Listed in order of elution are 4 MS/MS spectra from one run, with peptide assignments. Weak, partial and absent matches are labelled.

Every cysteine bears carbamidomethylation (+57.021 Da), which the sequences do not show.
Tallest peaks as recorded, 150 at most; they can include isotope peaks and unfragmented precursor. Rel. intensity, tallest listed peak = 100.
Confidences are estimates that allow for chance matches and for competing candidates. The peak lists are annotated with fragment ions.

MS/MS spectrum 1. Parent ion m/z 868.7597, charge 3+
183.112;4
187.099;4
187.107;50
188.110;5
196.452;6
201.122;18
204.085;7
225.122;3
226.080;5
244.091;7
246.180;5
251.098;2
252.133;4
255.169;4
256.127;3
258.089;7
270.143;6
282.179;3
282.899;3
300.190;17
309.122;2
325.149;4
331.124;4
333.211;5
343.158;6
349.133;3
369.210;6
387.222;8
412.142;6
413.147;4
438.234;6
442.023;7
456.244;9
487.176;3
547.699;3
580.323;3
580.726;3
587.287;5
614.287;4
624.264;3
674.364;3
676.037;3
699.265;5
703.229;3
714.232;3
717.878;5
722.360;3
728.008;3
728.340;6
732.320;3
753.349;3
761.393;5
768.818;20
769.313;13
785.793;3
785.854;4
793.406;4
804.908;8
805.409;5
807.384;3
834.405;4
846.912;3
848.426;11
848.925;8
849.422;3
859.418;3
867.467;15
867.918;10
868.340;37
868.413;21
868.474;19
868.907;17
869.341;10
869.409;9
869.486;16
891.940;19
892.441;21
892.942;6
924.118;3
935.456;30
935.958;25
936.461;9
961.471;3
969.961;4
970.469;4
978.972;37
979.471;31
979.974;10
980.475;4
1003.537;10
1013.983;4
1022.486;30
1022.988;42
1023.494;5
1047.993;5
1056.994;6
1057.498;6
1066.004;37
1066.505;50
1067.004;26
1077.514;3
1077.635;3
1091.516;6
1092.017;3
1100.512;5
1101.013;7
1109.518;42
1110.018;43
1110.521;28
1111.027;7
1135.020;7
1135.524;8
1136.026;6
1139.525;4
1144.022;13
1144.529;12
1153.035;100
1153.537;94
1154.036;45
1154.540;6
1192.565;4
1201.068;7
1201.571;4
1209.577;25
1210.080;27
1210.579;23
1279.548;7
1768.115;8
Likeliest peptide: no confident match

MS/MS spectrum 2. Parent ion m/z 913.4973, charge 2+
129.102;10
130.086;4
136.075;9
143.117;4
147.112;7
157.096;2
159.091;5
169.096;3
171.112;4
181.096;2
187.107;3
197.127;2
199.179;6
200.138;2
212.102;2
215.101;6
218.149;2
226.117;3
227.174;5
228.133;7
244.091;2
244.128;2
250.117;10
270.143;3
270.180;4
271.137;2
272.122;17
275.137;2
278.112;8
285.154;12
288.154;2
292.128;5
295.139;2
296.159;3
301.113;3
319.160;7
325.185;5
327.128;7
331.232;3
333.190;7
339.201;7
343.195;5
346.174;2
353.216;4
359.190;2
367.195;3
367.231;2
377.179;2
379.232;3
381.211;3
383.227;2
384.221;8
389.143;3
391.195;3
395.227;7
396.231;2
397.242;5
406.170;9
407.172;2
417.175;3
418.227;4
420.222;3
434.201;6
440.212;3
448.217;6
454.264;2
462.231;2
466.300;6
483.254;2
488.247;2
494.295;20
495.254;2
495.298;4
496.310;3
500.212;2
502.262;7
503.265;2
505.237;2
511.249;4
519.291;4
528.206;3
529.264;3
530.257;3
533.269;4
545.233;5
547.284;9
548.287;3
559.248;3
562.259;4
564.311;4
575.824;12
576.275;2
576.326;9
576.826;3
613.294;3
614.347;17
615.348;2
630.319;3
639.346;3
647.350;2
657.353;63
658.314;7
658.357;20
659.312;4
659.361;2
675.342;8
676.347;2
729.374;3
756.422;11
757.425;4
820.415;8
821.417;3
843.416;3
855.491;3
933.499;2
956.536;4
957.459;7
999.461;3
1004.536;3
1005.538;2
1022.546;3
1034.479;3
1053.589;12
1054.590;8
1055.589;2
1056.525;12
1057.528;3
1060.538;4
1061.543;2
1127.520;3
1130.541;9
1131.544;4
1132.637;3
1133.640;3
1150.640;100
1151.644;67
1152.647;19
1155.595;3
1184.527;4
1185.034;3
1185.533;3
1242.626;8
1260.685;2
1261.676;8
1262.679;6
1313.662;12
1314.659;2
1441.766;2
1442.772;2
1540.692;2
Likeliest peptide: no reliable match
A peptide near this m/z would explain some peaks: LITSVASVVNNDPVVGDK, charge 2, m/z 914.00; its peaks: y1+ 147.112, b2+ 227.174, y3+ 319.160, y4+ 418.227, y6+ 614.347, y7+ 729.374, y8+ 843.416, y9+ 957.459, y10+ 1056.525, y11+ 1155.595, y12+ 1242.626, y13+ 1313.662

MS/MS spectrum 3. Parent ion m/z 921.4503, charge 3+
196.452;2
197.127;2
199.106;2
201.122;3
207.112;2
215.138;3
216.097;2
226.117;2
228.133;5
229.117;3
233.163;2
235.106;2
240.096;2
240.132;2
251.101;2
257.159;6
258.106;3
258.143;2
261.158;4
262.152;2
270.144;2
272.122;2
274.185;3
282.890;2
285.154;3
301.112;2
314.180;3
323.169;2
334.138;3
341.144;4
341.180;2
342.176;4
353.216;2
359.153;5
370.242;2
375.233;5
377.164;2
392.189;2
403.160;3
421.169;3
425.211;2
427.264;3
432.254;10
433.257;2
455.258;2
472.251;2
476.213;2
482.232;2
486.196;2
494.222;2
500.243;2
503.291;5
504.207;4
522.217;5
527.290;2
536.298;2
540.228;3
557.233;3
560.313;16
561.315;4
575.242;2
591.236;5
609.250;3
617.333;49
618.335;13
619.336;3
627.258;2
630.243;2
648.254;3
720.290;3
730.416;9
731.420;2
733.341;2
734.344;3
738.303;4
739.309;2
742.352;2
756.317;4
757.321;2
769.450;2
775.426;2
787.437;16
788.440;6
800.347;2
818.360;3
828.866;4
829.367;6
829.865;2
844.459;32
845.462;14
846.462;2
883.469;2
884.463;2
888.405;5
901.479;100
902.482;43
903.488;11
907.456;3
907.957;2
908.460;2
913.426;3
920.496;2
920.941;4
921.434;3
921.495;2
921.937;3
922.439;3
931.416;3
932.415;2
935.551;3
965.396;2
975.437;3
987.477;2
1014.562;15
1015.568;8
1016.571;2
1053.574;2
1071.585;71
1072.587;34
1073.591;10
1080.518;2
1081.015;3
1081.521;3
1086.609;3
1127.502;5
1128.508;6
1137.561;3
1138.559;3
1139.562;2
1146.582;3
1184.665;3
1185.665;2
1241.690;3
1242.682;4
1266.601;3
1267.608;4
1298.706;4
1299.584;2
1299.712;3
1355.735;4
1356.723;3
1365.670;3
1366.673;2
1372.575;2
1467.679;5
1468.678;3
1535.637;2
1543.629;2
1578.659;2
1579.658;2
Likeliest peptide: unassigned

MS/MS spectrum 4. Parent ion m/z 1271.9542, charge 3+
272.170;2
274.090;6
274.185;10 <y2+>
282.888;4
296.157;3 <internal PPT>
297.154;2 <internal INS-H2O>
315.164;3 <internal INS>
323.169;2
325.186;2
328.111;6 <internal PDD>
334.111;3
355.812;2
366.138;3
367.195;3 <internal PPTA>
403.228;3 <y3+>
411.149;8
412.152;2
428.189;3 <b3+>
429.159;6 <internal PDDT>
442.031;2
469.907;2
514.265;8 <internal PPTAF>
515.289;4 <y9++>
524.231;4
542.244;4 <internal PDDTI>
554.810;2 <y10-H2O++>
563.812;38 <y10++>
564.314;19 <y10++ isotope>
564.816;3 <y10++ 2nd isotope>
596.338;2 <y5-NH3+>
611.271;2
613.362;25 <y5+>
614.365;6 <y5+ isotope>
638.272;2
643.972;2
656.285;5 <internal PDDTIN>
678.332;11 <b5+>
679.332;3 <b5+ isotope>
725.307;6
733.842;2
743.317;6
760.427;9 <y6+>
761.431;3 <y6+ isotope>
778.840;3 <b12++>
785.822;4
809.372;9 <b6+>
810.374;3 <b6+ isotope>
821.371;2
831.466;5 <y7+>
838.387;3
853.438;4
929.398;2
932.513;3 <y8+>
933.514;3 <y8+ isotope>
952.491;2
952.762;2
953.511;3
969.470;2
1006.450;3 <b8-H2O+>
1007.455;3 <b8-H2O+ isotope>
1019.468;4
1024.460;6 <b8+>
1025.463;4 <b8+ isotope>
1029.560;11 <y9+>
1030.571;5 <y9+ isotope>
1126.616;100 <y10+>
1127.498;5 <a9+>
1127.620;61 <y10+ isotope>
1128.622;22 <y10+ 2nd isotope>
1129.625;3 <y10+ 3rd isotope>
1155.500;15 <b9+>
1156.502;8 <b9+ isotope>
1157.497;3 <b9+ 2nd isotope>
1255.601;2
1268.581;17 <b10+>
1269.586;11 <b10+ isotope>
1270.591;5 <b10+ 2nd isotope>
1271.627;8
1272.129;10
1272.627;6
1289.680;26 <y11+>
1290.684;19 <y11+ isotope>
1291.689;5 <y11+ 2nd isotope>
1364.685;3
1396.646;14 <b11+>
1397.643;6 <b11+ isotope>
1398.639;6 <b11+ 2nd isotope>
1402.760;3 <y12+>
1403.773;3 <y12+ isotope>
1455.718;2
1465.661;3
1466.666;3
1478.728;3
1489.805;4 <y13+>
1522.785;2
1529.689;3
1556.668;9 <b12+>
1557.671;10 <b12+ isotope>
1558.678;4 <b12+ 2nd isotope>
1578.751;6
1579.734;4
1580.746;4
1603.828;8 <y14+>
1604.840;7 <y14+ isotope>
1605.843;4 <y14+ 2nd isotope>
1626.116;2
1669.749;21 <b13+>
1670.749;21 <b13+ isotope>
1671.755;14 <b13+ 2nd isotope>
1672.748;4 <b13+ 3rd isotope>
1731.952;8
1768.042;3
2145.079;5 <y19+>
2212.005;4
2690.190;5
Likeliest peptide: [Acetyl]-AQWIHMSQMIQCLPDDTINSLYPPTAFPIEVR [99%]

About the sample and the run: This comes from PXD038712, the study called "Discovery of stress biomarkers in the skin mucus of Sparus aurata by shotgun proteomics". Taxon: Sparus aurata. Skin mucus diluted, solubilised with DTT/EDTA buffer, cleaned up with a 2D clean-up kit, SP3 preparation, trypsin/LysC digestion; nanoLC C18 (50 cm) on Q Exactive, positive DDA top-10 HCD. Cleaved with trypsin. The instrument used was Q Exactive.